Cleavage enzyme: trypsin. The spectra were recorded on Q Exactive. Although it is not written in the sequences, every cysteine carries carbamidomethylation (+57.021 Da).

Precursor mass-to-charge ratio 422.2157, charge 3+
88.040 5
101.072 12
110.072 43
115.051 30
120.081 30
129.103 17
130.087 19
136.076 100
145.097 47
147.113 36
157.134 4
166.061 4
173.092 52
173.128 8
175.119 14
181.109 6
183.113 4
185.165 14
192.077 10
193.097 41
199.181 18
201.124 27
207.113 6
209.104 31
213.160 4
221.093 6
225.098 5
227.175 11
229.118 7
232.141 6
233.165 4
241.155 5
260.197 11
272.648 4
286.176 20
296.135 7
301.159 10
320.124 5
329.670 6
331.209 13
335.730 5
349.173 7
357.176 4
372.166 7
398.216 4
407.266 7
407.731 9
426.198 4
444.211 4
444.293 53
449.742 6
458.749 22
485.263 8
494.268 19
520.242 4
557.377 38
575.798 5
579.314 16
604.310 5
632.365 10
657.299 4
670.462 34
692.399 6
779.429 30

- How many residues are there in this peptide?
  It has 12 residues.

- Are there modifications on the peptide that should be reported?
  Modifications to report: none.

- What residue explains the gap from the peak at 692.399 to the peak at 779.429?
  Between the peaks lies a gap of 87.030, matching serine (S), for which the residue mass is 87.032.

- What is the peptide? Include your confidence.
  GGYAHSLGDFIK [high, 99%]

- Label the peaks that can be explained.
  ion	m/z
Imm-D	88.040
Imm-H	110.072
b2	115.051
Imm-F	120.081
y1-H2O	129.103
y1-NH3	130.087
Imm-Y	136.076
y1	147.113
y2	260.197
internal AHS	296.135
internal GDF	320.124
internal YAH	372.166
y3	407.266
y8-H2O 2+	449.742
y8 2+	458.749
y9-H2O 2+	485.263
y9 2+	494.268
y10 2+	575.798
y5	579.314
y11 2+	604.310
y6	692.399
y7	779.429
Likely co-fragmented peptide: TALILVGR, 2+, precursor 421.78. Ions: b2 173.092, y1 175.119, y2 232.141, b3 286.176, y3 331.209, y4 444.293, y5 557.377, y6 670.462